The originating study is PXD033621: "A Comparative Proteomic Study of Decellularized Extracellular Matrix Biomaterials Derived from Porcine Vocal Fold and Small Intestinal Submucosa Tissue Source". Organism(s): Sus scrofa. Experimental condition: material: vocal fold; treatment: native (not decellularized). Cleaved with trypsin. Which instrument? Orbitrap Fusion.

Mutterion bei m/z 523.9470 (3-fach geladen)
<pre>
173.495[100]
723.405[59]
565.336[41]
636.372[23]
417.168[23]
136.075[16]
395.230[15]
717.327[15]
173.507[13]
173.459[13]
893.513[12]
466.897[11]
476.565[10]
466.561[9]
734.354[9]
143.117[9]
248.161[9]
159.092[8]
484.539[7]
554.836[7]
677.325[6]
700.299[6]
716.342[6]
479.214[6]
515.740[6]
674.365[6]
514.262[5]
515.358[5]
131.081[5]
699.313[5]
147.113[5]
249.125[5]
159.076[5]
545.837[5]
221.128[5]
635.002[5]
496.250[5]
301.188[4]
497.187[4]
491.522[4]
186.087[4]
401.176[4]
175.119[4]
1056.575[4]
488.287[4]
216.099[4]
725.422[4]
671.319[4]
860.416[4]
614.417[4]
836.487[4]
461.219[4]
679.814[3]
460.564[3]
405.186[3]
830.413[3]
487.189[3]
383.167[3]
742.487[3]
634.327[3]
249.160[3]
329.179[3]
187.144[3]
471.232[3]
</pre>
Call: ANNTLYGLSAGIFTK 0.99
Modifications: none
Elemental formula: C71H112N18O22
Precursor mass error: -0.4 ppm
Bonds covered: 11 of 14
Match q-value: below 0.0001
Observed mass: 1568.819 Da
Residues whose order the peaks leave open: A1-N2, N3-T4, G11-I12
Peak annotations: 131.081 (internal SA-CO); 136.075 (immonium Y); 147.113 (y1); 159.076 (internal SA); 186.087 (b2); 216.099 (internal NT); 221.128 (internal FT-CO); 248.161 (y2); 249.125 (internal FT); 383.167 (b4-H2O); 395.230 (y3); 401.176 (b4); 496.250 (b5-H2O); 514.262 (b5); 565.336 (y5); 636.372 (y6); 677.325 (b6); 716.342 (b7-H2O); 717.327 (b7-NH3); 723.405 (y7); 734.354 (b7); 830.413 (b8-NH3); 836.487 (y8); 893.513 (y9); 1056.575 (y10)